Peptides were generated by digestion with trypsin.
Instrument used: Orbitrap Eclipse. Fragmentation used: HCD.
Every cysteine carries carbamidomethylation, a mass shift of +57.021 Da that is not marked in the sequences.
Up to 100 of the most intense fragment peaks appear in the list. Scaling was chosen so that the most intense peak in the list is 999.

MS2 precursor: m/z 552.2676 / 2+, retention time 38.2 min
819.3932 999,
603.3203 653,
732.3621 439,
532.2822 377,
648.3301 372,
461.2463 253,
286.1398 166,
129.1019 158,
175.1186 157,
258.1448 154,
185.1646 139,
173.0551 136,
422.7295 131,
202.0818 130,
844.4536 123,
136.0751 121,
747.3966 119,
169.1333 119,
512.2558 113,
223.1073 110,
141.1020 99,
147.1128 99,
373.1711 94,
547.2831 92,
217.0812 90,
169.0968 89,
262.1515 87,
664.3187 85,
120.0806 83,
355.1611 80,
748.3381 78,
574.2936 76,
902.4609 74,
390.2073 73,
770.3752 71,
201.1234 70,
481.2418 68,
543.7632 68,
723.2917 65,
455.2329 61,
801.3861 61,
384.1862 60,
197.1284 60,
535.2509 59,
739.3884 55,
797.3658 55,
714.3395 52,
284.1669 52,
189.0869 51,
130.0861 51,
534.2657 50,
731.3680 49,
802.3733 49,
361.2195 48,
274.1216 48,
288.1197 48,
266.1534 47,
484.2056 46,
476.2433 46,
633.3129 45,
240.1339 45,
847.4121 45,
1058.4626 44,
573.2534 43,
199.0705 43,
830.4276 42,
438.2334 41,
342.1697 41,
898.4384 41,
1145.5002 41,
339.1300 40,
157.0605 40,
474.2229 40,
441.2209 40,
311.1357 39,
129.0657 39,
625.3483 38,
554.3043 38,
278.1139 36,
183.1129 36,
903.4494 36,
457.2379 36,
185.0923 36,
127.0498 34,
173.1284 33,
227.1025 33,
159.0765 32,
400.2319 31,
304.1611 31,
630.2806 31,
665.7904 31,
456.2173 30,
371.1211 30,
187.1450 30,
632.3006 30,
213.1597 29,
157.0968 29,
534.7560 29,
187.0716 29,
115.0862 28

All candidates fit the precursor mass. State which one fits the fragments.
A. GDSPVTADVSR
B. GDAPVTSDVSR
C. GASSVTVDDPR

It is A, GDSPVTADVSR. Matching b and y ions: 10 for A, 6 for B and 2 for C.

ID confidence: 0.99
Peak assignments: 173.0551 [b2], 175.1186 [y1], 262.1515 [y2], 339.1300 [b4-H2O], 361.2195 [y3], 422.7295 [y8²⁺], 457.2379 [y9-H2O²⁺], 476.2433 [y4], 543.7632 [parent-NH3²⁺], 547.2831 [y5], 648.3301 [y6], 747.3966 [y7], 844.4536 [y8]
Further peaks fit a co-eluting peptide: VLDANSCQSELHER, 3+, precursor 553.26. Ions: 213.1597 [b2], 304.1611 [y2], 441.2209 [y3], 554.3043 [y4], 770.3752 [y6], 898.4384 [y7], 1058.4626 [y8], 1145.5002 [y9]